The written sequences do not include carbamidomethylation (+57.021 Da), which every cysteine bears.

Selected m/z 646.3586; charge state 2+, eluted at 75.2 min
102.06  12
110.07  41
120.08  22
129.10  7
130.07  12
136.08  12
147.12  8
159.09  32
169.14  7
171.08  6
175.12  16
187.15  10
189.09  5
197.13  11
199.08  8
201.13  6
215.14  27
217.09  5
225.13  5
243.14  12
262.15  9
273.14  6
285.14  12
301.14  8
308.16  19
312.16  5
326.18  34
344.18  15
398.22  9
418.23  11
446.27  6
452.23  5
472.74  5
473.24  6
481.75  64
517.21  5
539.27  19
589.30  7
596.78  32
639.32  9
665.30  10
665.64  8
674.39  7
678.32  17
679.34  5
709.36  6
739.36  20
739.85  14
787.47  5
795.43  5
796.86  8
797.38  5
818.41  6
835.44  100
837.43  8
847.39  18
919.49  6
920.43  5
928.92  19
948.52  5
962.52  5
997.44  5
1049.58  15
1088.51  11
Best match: EITIPVTFESR (99%)
Error: +16.0 ppm | Share of listed intensity explained: 34% | Cleavages seen: 6 of 10 | Organism: Homo sapiens | Specificity: one end was not made by the enzyme | Stretches of unproven order: E1-I2, P5-V6, T7-E9
Peak labels:
175.12: y1
262.15: y2
639.32: y5
835.44: y7
418.23: y7^2+
948.52: y8
1049.58: y9
243.14: b2
344.18: b3
818.41: y7-NH3
326.18: b3-H2O
102.06: a1
215.14: a2
120.08: imm(F)

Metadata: The sample derives from Homo sapiens. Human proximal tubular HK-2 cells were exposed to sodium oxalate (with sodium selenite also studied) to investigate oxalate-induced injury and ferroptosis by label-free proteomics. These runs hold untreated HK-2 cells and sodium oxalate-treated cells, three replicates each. Peptides were generated by digestion with trypsin. The peptide ions were fragmented by HCD; the mass spectrometer was Q Exactive.